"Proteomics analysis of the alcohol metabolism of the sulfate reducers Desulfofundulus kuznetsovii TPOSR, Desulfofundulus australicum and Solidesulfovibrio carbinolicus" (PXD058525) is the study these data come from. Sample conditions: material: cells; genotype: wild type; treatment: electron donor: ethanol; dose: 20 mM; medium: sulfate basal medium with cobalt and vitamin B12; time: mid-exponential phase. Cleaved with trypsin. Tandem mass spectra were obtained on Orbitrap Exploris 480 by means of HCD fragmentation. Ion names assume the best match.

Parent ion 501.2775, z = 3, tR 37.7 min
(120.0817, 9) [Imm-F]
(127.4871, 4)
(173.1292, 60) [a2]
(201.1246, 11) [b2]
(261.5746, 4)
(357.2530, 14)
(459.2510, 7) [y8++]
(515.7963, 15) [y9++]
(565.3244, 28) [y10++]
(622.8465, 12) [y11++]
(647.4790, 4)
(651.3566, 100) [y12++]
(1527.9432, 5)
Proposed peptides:
#1 SLGDVIAAAFRPER, 90%
Chemical formula: C66H108N20O20 | Calculated monoisotopic mass: 1500.8049 Da | Precursor mass error: +3.9 ppm | Explained intensity: 89% | Cleavages seen: 5 of 13 | From protein: Peptidase M16 (C3Y92_12385, A0A4P6HLB9) | Protein positions: 412-425 | Stretches of unproven order: S1-L2, A7-R14